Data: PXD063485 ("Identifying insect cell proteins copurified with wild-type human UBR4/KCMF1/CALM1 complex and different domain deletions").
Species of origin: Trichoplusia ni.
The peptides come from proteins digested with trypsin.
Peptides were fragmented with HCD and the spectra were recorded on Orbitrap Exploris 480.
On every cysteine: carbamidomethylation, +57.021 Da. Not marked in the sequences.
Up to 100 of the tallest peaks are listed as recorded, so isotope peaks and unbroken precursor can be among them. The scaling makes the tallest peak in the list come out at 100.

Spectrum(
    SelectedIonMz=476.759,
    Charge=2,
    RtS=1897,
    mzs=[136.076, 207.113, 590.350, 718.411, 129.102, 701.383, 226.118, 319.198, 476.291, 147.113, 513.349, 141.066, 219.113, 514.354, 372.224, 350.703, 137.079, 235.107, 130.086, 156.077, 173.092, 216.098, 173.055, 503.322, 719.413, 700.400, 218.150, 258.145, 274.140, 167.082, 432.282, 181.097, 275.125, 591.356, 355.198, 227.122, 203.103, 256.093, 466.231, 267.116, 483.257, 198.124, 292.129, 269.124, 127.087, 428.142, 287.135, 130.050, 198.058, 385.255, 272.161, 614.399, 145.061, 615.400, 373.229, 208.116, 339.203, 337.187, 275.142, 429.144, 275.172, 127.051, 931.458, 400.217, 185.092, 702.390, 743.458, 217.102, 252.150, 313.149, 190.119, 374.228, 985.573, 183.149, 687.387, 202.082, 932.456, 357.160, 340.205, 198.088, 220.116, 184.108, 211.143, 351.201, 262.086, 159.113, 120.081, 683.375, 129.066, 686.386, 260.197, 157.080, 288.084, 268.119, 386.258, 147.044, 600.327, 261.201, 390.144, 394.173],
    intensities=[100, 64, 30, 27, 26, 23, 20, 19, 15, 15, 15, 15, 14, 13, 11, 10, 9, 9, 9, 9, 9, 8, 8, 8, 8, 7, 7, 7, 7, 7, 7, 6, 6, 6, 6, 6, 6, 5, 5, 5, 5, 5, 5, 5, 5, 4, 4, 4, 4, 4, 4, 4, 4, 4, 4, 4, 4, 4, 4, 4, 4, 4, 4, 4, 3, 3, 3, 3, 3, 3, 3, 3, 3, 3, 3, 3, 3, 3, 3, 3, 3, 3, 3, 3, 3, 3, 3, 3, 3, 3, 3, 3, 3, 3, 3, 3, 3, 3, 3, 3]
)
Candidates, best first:
1. AYQSALTAK, confident
Elemental formula: C42H69N11O14 | Theoretical neutral mass: 951.5025 Da | Matched intensity: 55% | Observed mass: 951.503 Da
Ion assignments: y1-H2O 129.102, y1-NH3 130.086, imm(Y) 136.076, imm(Y) M+1 137.079, y1 147.113, internal-TA 173.092, internal-QS-H2O 198.088, a2 207.113, a2 M+1 208.116, internal-QS 216.098, y2 218.150, b2 235.107, internal-QSA-H2O 269.124, internal-SAL 272.161, internal-QSA 287.135, internal-YQ 292.129, y3 319.198, y7-H2O^2 350.703, y7-H2O^2 M+1 351.201, internal-QSAL 400.217, y4 432.282, y5 503.322, y6 590.350, y6 M+1 591.356, y7-H2O 700.400, y7-NH3 701.383, y7-NH3 M+1 702.390, y7 718.411, y7 M+1 719.413